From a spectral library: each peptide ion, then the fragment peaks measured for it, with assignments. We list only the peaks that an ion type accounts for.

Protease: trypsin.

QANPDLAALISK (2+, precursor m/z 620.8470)
129.101 100 y1-H2O
147.113 16 y1
172.107 24 a2
200.103 32 b2
234.144 35 y2
256.166 7 LAA internal
296.132 20 b3-H2O
297.115 12 b3-NH3
347.228 16 y3
369.247 8 LAAL internal
397.209 4 PDLA internal
460.318 10 y4
464.281 32 y9++
468.244 13 PDLAA internal
531.349 19 y5
581.326 30 PDLAAL internal
611.846 31 parent-H2O++
692.332 9 b7-H2O
715.470 26 y7
763.371 27 b8-H2O
830.507 21 y8
876.456 22 b9-H2O
927.552 73 y9
1041.594 25 y10
Est. probability: 0.99

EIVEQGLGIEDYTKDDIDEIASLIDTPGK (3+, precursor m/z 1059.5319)
129.102 43 y1-H2O
185.127 3 IA internal
201.122 12 SL internal
215.139 83 a2
225.124 12 b2-H2O
229.118 27 VE internal
240.098 8 EQ-H2O internal
243.134 63 b2
258.107 12 EQ internal
283.177 8 y3-H2O
301.187 100 y3
315.130 4 EQG internal
324.192 23 b3-H2O
339.167 4 VEQ-H2O internal
342.203 23 b3
357.175 21 VEQ internal
402.235 39 y4
443.254 5 a4
453.236 7 b4-H2O
471.245 11 b4
499.253 8 y5-H2O
517.262 28 y5
630.347 33 y6
638.314 25 b6-H2O
656.325 15 b6
743.432 19 y7
808.412 8 b8-H2O
830.466 44 y8
901.502 75 y9
997.497 13 y18++
1014.584 26 y10
1258.652 35 y12
2109.036 12 y19
2238.072 29 y20
2351.170 16 y21
2390.167 16 y22-H2O
2408.174 80 y22
2521.239 21 y23
2578.273 95 y24
2689.327 44 y25-NH3
2817.372 24 y26-H2O
2835.387 43 y26
2934.456 37 y27
Est. probability: 0.99

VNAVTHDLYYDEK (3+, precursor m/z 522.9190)
110.070 91 imm H
136.075 100 imm Y
214.123 42 b2
258.143 68 y2-H2O
276.157 54 y2
359.158 36 y5++
391.184 24 y3
717.312 54 y5
734.345 73 y12++
830.402 51 y6
945.423 69 y7
1082.483 94 y8
1183.527 57 y9
1353.634 42 y11
1449.670 35 y12-H2O
Est. probability: 0.99

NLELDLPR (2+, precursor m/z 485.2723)
102.056 11 imm E
200.139 74 a2
211.107 6 b2-NH3
215.139 6 LE-CO internal
228.132 20 b2
243.133 6 LE internal
255.145 14 y2-NH3
272.173 14 y2
340.152 4 b3-NH3
357.174 14 b3
385.249 43 y3
500.282 22 y4
613.368 50 y5
724.398 18 y6-H2O
742.409 100 y6
855.496 4 y7
Est. probability: 0.99

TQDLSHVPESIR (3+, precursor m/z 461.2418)
102.056 9 imm E
110.071 30 imm H
230.114 7 b2
328.115 3 b3-NH3
345.140 5 b3
375.233 8 y3
504.273 8 y4
584.310 6 y5-NH3
601.331 100 y5
700.399 21 y6
837.453 7 y7
1152.603 8 y10
1263.638 8 y11-NH3
Est. probability: 0.99